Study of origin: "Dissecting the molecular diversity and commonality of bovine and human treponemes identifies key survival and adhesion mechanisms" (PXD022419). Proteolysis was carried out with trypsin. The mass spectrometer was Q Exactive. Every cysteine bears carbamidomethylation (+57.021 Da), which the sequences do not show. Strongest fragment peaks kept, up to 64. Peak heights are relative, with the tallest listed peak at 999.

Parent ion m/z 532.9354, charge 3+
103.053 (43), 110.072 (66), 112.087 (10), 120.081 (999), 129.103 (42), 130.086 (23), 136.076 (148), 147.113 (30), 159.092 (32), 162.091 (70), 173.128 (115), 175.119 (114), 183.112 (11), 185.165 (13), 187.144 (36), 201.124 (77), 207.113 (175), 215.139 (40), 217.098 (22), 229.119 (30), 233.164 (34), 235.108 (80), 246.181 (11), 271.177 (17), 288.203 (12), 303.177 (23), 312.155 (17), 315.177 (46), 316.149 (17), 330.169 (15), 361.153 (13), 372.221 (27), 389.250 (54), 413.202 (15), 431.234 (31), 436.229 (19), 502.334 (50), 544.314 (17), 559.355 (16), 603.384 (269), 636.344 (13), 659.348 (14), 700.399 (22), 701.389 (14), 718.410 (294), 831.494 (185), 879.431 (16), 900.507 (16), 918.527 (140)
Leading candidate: VTCMILGYDIQAGR (0.99)
Modifications: only the fixed ones | Formula: C68H113N19O21S2 | Cleavages seen: 8 of 13 | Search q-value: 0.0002 | Protein match: Cytidylate kinase (cmk, S6A0W4)
Assigned peaks: {"imm R-NH3": 112.087, "imm Y": 136.076, "a2": 173.128, "y1": 175.119, "b2-H2O": 183.112, "b2": 201.124, "y3": 303.177, "b3": 361.153, "y4": 431.234, "y5": 544.314, "y6": 659.348, "y8": 879.431}
Probably mixed in: FSLDTLTIR/2 at m/z 533.30, with b2 235.108, y2 288.203, y3 389.250, y4 502.334, y5 603.384, y6 718.410, y7 831.494, y8 918.527